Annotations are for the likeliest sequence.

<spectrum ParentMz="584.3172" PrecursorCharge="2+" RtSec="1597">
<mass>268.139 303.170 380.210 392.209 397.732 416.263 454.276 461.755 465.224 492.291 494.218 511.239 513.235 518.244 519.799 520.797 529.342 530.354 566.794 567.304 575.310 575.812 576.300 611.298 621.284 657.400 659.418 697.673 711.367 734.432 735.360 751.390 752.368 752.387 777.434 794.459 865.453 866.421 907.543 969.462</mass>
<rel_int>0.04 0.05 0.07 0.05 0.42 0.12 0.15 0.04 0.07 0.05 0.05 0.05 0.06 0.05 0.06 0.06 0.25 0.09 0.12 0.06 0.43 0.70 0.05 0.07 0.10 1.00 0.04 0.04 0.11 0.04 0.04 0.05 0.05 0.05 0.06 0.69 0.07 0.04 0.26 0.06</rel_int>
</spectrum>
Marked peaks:
y6^2 397.73
y3 416.26
y7^2 454.28
int. LHQI 492.29
b4 511.24
y8^2 519.80
y4 529.34
p-H2O^2 575.31
p-NH3^2 575.81
b5-H2O 621.28
y5 657.40
b6-NH3 735.36
b6 752.37
y6-NH3 777.43
y6 794.46
b7 865.45
y7 907.54
First choice: EMLHQIIQR [firm, 99%]
Molecular formula: C50H86N16O14S
Calculated mass: 1166.6230 Da
Matched intensity: 77%
Bond coverage: 7 of 8
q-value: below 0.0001
Species: Homo sapiens
Observed mass: 1166.620 Da
Order not fixed by the main ion series: Q8-R9

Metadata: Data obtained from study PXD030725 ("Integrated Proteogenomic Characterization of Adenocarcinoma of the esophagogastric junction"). Material from Homo sapiens was analysed. Sample conditions: material: esophagogastric junction tissue. Proteins were subjected to digestion with trypsin. The instrument was autoflex.